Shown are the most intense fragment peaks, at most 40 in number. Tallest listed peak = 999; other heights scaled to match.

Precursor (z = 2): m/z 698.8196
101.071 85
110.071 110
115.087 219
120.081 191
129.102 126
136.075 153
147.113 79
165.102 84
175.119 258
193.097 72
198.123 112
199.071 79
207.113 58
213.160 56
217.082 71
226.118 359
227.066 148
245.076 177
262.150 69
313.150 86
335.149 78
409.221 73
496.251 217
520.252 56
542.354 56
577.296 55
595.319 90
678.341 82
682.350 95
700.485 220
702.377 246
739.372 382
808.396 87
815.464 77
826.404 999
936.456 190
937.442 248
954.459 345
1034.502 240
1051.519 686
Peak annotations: 101.071 -> imm(Q), 120.081 -> imm(F), 175.119 -> y1, 198.123 -> internal PQ-CO, 217.082 -> a2, 226.118 -> internal PQ, 227.066 -> b2-H2O, 245.076 -> b2, 262.150 -> y2, 313.150 -> internal PQS, 409.221 -> y3, 496.251 -> y4, 595.319 -> y5, 682.350 -> y6, 739.372 -> y7, 808.396 -> y8-H2O, 826.404 -> y8, 936.456 -> y9-H2O, 937.442 -> y9-NH3, 954.459 -> y9, 1051.519 -> y10
Leading candidate: EDTPQSGSVSFSR
Chance of being right: 0.99
Other candidates: -
Chemical formula: C57H89N17O24
Matched intensity: 70%
Cleavages seen: 11 of 12
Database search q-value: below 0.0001
Order taken from the database: E1-D2

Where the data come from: The material is from Schistosoma mansoni. Digestion protease: trypsin.